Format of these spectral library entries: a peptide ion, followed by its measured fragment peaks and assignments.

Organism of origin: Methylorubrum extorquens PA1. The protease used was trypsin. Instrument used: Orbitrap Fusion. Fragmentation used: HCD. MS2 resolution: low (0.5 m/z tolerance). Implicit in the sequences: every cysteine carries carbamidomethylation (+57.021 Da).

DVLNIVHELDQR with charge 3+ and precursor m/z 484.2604
{110.32, 37} | {115.08, 55} | {120.10, 67} | {127.21, 103} | {142.00, 100} | {143.06, 50}
{169.01, 92} | {171.22, 40} | {175.07, 105} (y1) | {183.13, 39} | {185.13, 70} | {187.03, 1000} (a2)
{188.12, 42} | {200.18, 70} | {213.09, 58} | {215.04, 269} (b2) | {216.14, 58} | {228.14, 380}
{229.07, 69} | {233.15, 48} | {237.17, 78} | {296.12, 53} | {303.12, 735} (y2) | {304.23, 111}
{313.16, 46} | {317.46, 47} | {326.62, 66} | {338.57, 38} | {341.25, 120} | {342.36, 69}
{355.40, 42} | {381.51, 41} | {394.59, 48} | {399.34, 237} (y6(2+)) | {404.32, 41} | {448.71, 154} (y7(2+))
{449.39, 72} | {464.47, 61} | {467.43, 39} | {468.36, 50} | {474.87, 41} | {495.31, 128}
{505.51, 70} (y8(2+)) | {510.33, 41} | {520.56, 41} | {530.30, 43} | {531.42, 66} (y4) | {554.14, 106}
{557.51, 54} | {562.58, 121} (y9(2+)) | {567.81, 67} | {610.24, 52} | {611.16, 45} | {619.10, 353} (y10(2+))
{619.91, 54} | {660.45, 175} (y5) | {668.18, 44} | {694.55, 48} | {797.54, 255} (y6) | {798.59, 74} (y6 M+1)
{819.78, 39} | {896.63, 158} (y7) | {934.63, 41} | {935.68, 46}
Match probability: 0.85
Close rivals: DVLNLVHELDQR, probability 0.15

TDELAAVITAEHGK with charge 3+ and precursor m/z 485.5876
{120.08, 200} | {129.17, 226} (y1-H2O) | {136.10, 247} | {143.12, 101} | {147.03, 119} | {157.11, 170}
{170.97, 262} | {175.24, 105} | {185.19, 153} | {185.99, 100} | {187.02, 88} | {189.05, 137}
{199.25, 739} (b2-H2O) | {200.16, 89} | {215.18, 157} | {217.17, 235} (b2) | {227.19, 176} | {242.16, 110}
{245.01, 107} | {271.25, 91} | {272.22, 117} | {288.13, 122} | {296.32, 137} | {314.32, 87}
{321.79, 117} | {327.23, 87} | {328.21, 159} (b3-H2O) | {341.29, 272} (y3) | {342.17, 124} | {344.30, 100}
{346.05, 109} | {351.22, 111} | {358.13, 112} | {378.34, 157} (y7(2+)) | {379.16, 85} | {384.95, 148}
{395.06, 114} | {419.24, 98} | {429.27, 196} | {430.32, 104} | {442.26, 158} | {458.23, 130}
{466.33, 117} | {470.30, 292} (y4) | {476.51, 158} | {512.87, 137} | {520.20, 88} | {530.53, 111}
{531.39, 301} | {541.39, 385} (y5) | {545.42, 100} | {567.53, 117} | {583.48, 126} | {590.43, 113}
{602.27, 87} | {611.12, 102} | {642.60, 704} (y6) | {643.36, 91} | {700.44, 99} (b7) | {744.57, 1000}
{755.50, 294} (y7) | {756.55, 215} | {854.69, 134} | {857.61, 151}
Match probability: 0.99

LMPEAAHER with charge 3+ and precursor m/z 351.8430
{113.06, 68} | {124.05, 138} | {129.03, 297} | {130.17, 123} | {136.10, 73} | {143.10, 80}
{147.10, 89} | {155.03, 72} | {157.07, 58} | {169.06, 1000} | {170.07, 61} | {175.06, 258} (y1)
{187.25, 214} | {199.07, 314} | {200.10, 155} | {217.15, 323} (a2) | {221.20, 77} | {227.09, 204}
{238.73, 66} | {242.08, 61} | {255.25, 59} | {262.32, 58} | {271.98, 159} (b5(2+)) | {282.21, 61}
{287.10, 56} | {292.52, 69} (y5(2+)) | {298.23, 63} | {304.22, 58} (y2) | {320.07, 68} | {321.34, 75}
{323.53, 53} | {325.48, 72} | {330.22, 109} | {334.50, 71} | {343.19, 276} | {347.97, 145} (y6-H2O(2+))
{355.18, 68} | {358.30, 53} | {369.02, 79} | {371.36, 59} | {376.16, 62} | {376.96, 101}
{386.17, 63} | {405.35, 121} (y7(2+)) | {412.07, 173} | {416.39, 55} | {420.69, 54} | {424.37, 59}
{433.79, 63} | {441.39, 107} (y3) | {442.39, 55} | {453.33, 56} | {459.75, 60} | {471.44, 99} (b4)
{512.33, 92} (y4) | {519.99, 59} | {530.45, 53} | {542.38, 168} (b5) | {574.42, 110} | {583.45, 429} (y5)
{584.48, 107} (y5 M+1) | {641.25, 78} | {712.60, 281} (y6) | {713.53, 170} (y6 M+1)
Match probability: 0.99

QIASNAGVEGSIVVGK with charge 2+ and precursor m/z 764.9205
{120.08, 201} | {169.11, 150} | {170.18, 127} | {173.23, 160} | {197.07, 254} | {199.25, 108}
{201.06, 211} | {204.23, 169} (y2) | {214.21, 367} (a2) | {217.32, 109} | {242.31, 123} (b2) | {248.11, 108}
{249.20, 178} | {272.22, 119} | {277.09, 114} | {278.16, 150} | {296.08, 105} | {303.28, 255} (y3)
{314.02, 126} | {363.28, 136} | {379.35, 111} | {391.03, 130} | {402.39, 122} (y4) | {444.44, 382} (y9(2+))
{445.38, 205} | {446.48, 174} | {466.84, 153} | {502.85, 123} | {510.28, 112} | {556.00, 267}
{568.27, 209} (b6-NH3) | {574.60, 153} | {575.45, 127} | {582.70, 157} | {598.24, 257} | {612.47, 388}
{614.13, 134} | {635.65, 129} | {648.49, 126} | {649.65, 134} | {659.59, 182} (y7) | {712.61, 1000}
{713.53, 193} | {722.10, 114} | {753.65, 136} | {756.24, 677} (p-H2O(2+)) | {786.23, 179} | {786.86, 106}
{788.72, 164} (y8) | {804.47, 129} | {805.35, 192} | {836.76, 229} | {837.46, 107} | {841.68, 160}
{865.96, 123} | {887.81, 119} (y9) | {902.54, 146} | {904.61, 218} | {905.53, 176} | {944.79, 151} (y10)
{959.24, 150} | {1016.85, 182} | {1033.71, 124} | {1287.88, 114} (y14)
Match probability: 0.99